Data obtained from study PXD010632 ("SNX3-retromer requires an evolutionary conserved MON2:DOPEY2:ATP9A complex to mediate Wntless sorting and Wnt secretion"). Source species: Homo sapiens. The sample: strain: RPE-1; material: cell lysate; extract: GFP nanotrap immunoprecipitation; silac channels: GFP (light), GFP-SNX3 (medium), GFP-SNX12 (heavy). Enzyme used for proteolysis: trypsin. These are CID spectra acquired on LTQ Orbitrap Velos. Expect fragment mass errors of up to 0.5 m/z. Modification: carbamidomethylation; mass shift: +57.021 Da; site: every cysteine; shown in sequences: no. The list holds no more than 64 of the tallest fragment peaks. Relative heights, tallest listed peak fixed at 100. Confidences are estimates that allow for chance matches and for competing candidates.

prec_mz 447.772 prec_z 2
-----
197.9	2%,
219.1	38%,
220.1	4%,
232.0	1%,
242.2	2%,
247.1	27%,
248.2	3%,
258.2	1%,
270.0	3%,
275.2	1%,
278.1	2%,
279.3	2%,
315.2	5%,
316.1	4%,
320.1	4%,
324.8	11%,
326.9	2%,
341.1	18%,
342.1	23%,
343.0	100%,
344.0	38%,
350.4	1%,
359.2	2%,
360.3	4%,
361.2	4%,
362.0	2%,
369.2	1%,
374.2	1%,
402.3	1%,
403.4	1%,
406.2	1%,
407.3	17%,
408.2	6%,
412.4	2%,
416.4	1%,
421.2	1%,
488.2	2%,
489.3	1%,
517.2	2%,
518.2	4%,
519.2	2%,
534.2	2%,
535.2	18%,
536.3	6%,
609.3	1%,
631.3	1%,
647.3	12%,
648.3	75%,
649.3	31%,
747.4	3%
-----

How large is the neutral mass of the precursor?
That works out to 893.529 Da: (m/z − 1.00728) × 2.

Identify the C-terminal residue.
Lysine [K].

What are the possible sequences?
{"FVIQGAGAK[Label:2H(4)]": "99%"}

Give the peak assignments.
a2 219.1
b2 247.1
y7^2 324.8
b3-H2O 342.1
b3 360.3
y5 407.3
y5+i 408.2
b4 488.2
y6 535.2
y6+i 536.3
y7 648.3
y7+i 649.3
y8 747.4

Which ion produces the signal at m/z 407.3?
Peak at m/z 407.3, assigned y5: the last 5 residues (GAGAK), charge 1+.

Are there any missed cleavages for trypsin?
It has none.

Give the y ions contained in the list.
y5, y6, y7 and y8.

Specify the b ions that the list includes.
b2, b3 and b4.